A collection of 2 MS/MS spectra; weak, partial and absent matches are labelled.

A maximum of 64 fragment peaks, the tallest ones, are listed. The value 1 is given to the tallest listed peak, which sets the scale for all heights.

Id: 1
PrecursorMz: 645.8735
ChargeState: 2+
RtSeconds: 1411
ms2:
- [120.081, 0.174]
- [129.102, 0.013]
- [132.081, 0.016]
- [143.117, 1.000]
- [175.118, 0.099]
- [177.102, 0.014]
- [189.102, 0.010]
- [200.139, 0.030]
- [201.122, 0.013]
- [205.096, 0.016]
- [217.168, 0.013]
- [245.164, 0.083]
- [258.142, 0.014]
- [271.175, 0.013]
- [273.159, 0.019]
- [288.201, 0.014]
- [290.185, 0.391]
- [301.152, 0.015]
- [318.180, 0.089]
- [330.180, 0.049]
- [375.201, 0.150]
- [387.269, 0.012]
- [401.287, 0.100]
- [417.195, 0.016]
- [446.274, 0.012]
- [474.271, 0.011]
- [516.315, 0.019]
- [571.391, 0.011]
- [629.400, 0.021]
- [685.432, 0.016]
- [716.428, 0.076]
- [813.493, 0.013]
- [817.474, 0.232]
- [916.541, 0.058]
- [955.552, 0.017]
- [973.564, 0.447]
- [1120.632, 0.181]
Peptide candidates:
1) [Carbamidomethyl]-LFGVTSLDIIR | 0.80
Observed mass: 1289.732 Da
Fragment ions:
175.118: y1 +R
288.201: y2 +I
401.287: y3 +I
516.315: y4 +D
629.400: y5 +L
716.428: y6 +S
817.474: y7 +T
916.541: y8 +V
973.564: y9 +G
1120.632: y10 +F
318.180: b2 +[Carbamidomethyl]-LF
375.201: b3 +G
474.271: b4 +V
271.175: y2-NH3
955.552: y9-H2O
143.117: a1
290.185: a2
446.274: a4
177.102: int. FG-CO
201.122: int. VT
205.096: int. FG
258.142: int. GVT
417.195: int. TSLD
120.081: imm. F

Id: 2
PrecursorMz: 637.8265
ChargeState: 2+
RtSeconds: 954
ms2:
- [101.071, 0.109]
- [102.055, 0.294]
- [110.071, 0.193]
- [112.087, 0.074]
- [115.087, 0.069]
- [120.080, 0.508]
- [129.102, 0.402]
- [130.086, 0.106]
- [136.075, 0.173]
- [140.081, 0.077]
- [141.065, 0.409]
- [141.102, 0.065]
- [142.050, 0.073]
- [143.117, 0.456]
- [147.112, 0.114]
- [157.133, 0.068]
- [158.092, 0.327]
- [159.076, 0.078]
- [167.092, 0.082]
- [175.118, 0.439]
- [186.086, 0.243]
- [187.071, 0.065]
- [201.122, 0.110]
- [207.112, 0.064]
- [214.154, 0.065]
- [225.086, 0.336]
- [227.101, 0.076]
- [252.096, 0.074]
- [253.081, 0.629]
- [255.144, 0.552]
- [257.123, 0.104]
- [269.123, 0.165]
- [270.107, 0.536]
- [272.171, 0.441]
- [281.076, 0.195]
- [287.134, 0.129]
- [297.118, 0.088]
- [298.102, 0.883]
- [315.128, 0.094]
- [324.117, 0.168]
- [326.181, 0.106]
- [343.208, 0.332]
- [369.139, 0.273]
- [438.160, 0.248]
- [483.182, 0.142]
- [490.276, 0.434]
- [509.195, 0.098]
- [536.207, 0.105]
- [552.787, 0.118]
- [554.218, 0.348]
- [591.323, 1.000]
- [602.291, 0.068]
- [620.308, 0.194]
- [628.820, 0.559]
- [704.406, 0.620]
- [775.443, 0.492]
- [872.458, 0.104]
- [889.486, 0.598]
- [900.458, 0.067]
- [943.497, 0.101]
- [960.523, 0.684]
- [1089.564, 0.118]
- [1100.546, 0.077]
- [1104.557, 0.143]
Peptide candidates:
1) [Carbamidomethyl]-QEANALTFAPR | 0.50
2) QE[Carbamidomethyl]ANALTFAPR | 0.05
The fragments leave the site open.
Observed mass: 1273.638 Da
Fragment ions for the leading candidate:
175.118: y1 +R
272.171: y2 +P
343.208: y3 +A
490.276: y4 +F
591.323: y5 +T
704.406: y6 +L
775.443: y7 +A
889.486: y8 +N
960.523: y9 +A
1089.564: y10 +E
186.086: b1 +[Carbamidomethyl]-Q
315.128: b2 +E
255.144: y2-NH3
326.181: y3-NH3
872.458: y8-NH3
943.497: y9-NH3
297.118: b2-H2O
298.102: b2-NH3
369.139: b3-NH3
483.182: b4-NH3
554.218: b5-NH3
158.092: a1
287.134: a2
628.820: p-H2O 2+
257.123: int. ANA
101.071: imm. Q
102.055: imm. E
112.087: imm. R-NH3
120.080: imm. F

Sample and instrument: The sample was digested using trypsin. For these measurements the instrument was Q Exactive HF and fragmentation was done by HCD.